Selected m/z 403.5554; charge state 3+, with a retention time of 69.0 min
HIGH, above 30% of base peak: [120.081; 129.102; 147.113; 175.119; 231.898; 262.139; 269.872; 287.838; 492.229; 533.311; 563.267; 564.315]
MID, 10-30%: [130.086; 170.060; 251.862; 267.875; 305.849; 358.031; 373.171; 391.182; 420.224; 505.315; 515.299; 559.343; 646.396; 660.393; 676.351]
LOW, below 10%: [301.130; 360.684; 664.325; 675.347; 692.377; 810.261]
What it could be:
- KGFSLLATEDK [firm, 99%]
Modified residues: none
Formula: C54H89N13O18
Calculated monoisotopic mass: 1207.6449 Da
Intensity explained: 52%
Cleavages seen: 7 of 10
Protein match: Poly [ADP-ribose] polymerase 1 (PARP1, P09874)
Protein positions: 182-192
Protein's organism: Homo sapiens
Cleavage: one end was not made by the enzyme
Explained peaks: 147.113 -> y1, 262.139 -> y2, 391.182 -> y3, 492.229 -> y4, 563.267 -> y5, 676.351 -> y6, 420.224 -> b4, 533.311 -> b5, 646.396 -> b6, 129.102 -> y1-H2O, 130.086 -> y1-NH3, 373.171 -> y3-H2O, 515.299 -> b5-H2O, 505.315 -> a5, 120.081 -> F immonium

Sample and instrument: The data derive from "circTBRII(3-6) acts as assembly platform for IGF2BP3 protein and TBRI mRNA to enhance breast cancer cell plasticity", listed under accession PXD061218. Sampled organism(s): Homo sapiens. Experimental condition: strain: MDA-MB-231; material: cell lysate; extract: RNA pull-down with biotinylated antisense probe, on-bead tryptic digest. The digestion used trypsin. Tandem mass spectra were obtained on Orbitrap Exploris 480 by means of HCD fragmentation.